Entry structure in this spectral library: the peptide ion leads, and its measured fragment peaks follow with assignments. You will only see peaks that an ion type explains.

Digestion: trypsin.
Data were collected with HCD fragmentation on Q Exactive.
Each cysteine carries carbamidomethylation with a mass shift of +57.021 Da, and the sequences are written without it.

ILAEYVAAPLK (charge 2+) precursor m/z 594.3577
86.097  100 [L/I immonium]
199.181  52 [a2]
357.249  30 [y3]
227.175  28 [b2]
961.535  21 [y9]
136.076  21 [Y immonium]
147.113  11 [y1]
761.455  9 [y7]
499.324  9 [y5]
428.287  8 [y4]
129.102  8 [y1-H2O]
890.498  7 [y8]
157.134  7 [internal-LA-CO]
84.081  6 [K-NH3 immonium]
201.087  6 [internal-AE]
185.129  6 [internal-LA]
598.392  5 [y6]
173.092  5 [internal-AE-CO]
102.055  5 [E immonium]
298.212  4 [b3]
364.150  4 [internal-AEY]
1074.619  4 [y10]
130.086  4 [y1-NH3]
183.149  4 [internal-PL-CO]
314.171  3 [internal-LAE]
84.045  3 [E-H2O immonium]
211.144  3 [internal-PL]
260.197  3 [y2]
463.218  3 [internal-AEYV]
334.176  2 [internal-YVA]
339.239  2 [y3-H2O]
235.144  2 [internal-YV-CO]
171.113  2 [internal-VA]
293.113  2 [internal-EY]
143.118  2 [internal-VA-CO]
263.139  1 [internal-YV]
Est. probability: 0.99

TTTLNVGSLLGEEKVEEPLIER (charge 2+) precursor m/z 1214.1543
1798.963  100 [y16 M+1]
1428.741  79 [y12 M+1]
1427.738  71 [y12]
627.383  65 [y5]
1797.959  58 [y16]
1541.825  55 [y13 M+1]
1540.826  48 [y13]
286.139  32 [b3-H2O]
756.427  30 [y6]
885.468  26 [y7]
1741.934  22 [y15 M+1]
984.539  20 [y8]
630.345  20 [b6]
1205.650  19 [parent-NH3++]
899.481  18 [y16++]
1898.029  18 [y17 M+1]
175.119  16 [y1]
1740.928  16 [y15]
1006.544  16 [b19++ M+1]
1241.665  15 [y10]
1112.634  14 [y9]
1897.017  12 [y17]
329.182  12 [internal-TLN]
531.277  12 [b5]
1653.901  12 [y14]
1006.039  11 [b19++]
399.223  10 [b4-H2O]
513.267  10 [b5-H2O]
1205.150  10 [parent-H2O++]
304.162  9 [y2]
514.252  9 [b5-NH3]
869.472  8 [b9-H2O]
2011.069  8 [b19]
612.334  8 [b6-H2O]
1780.957  7 [y16-NH3]
185.092  7 [b2-H2O]
304.149  7 [b3]
215.139  7 [internal-TL]
214.119  4 [internal-NV]
417.244  4 [y3]
1370.713  4 [y11]
949.019  4 [y17++]
203.103  3 [b2]
613.327  3 [b6-NH3]
187.144  3 [internal-TL-CO]
1113.109  3 [y20++]
Est. probability: 0.99

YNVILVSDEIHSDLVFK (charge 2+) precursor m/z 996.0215
278.113  100 [b2]
377.181  59 [b3]
1289.638  26 [y11]
1388.706  21 [y12]
1501.789  19 [y13]
490.266  16 [b4]
294.181  15 [y2]
845.452  11 [y7]
708.392  9 [y6]
261.087  9 [b2-NH3]
250.118  8 [a2]
147.113  8 [y1]
327.202  7 [internal-NVI]
462.270  7 [a4]
987.510  7 [parent-NH3++]
1614.874  6 [y14]
603.351  6 [b5]
453.210  5 [internal-IHSD]
Est. probability: 0.90

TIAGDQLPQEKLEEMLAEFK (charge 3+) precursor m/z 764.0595
187.144  100 [a2]
215.139  23 [b2]
1039.020  17 [y18++ M+1]
1591.803  16 [y13]
294.181  15 [y2]
244.092  12 [internal-DQ]
1038.520  11 [y18++]
372.151  10 [internal-AGDQ]
301.114  8 [internal-GDQ]
226.118  7 [internal-PQ]
494.261  6 [y4]
355.161  6 [internal-PQE]
440.213  6 [b5-H2O]
483.256  5 [internal-PQEK]
1109.554  5 [y9]
1003.501  5 [y17++ M+1]
996.470  4 [y8]
405.213  4 [y3-H2O]
853.448  4 [y14++ M+1]
423.224  4 [y3]
867.425  3 [y7]
1003.000  3 [y17++]
1237.653  3 [y10]
738.385  3 [y6]
1367.693  3 [y11 M+1]
286.176  3 [b3]
1366.690  3 [y11]
607.345  3 [y5]
197.128  3 [b2-H2O]
596.340  2 [internal-PQEKL]
908.466  2 [y15-NH3++]
414.198  2 [internal-GDQL]
852.945  2 [y14++]
185.128  2 [internal-IA]
242.149  2 [internal-QL]
276.170  2 [y2-H2O]
173.056  2 [internal-GD]
357.177  1 [internal-DQL]
725.383  1 [internal-PQEKLE]
268.165  1 [b3-H2O]
386.203  1 [internal-QEK]
Est. probability: 0.99